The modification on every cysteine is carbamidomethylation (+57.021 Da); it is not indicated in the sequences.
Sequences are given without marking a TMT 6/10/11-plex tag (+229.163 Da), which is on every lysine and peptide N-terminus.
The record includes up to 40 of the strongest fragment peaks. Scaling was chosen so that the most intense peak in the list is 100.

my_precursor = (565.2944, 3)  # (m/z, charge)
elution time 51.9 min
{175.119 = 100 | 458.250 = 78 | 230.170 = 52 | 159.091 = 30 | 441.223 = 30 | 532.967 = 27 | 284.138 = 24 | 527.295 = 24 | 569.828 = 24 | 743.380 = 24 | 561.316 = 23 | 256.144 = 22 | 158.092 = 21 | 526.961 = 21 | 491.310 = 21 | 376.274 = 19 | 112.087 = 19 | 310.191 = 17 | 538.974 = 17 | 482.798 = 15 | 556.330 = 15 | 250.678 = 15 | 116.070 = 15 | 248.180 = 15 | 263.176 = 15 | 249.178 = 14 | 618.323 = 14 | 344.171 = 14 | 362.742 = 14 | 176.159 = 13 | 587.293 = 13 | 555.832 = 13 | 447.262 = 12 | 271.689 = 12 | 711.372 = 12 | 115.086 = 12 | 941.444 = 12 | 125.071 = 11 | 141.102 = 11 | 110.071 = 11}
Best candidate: RRLS(ph)EGVEPWR (99%)
Calculated monoisotopic mass: 1692.8664 Da
Explained intensity: 58%
Bond coverage: 5 of 10
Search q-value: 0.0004
From protein: Histone acetyltransferase KAT6A (KAT6A, Q92794)
Observed mass: 1692.861 Da
Order not fixed by the main ion series: R1-R2, L3-E5, G6-V7, P9-W10
Fragment ions:
y1: 175.119
y3: 458.250
y4: 587.293
y6: 743.380
b2 2+: 271.689
y1-NH3: 158.092
y2-NH3: 344.171
y3-NH3: 441.223
y8-H3PO4: 941.444
b2-NH3 2+: 263.176
b4-H3PO4 2+: 362.742
b8-H3PO4 2+: 569.828
internal PW-CO: 256.144
internal PW: 284.138
Imm-R-NH3: 112.087
Imm-W: 159.091
tag ion: 230.170

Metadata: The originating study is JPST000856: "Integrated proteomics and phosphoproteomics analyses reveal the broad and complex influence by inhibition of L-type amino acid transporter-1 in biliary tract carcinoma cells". Sample species: Homo sapiens. Sample conditions: strain: KKU-213; material: biliary tract cancer cells; extract: IMAC phosphopeptide enrichment. The proteins underwent trypsin digestion. Acquisition instrument: Q Exactive.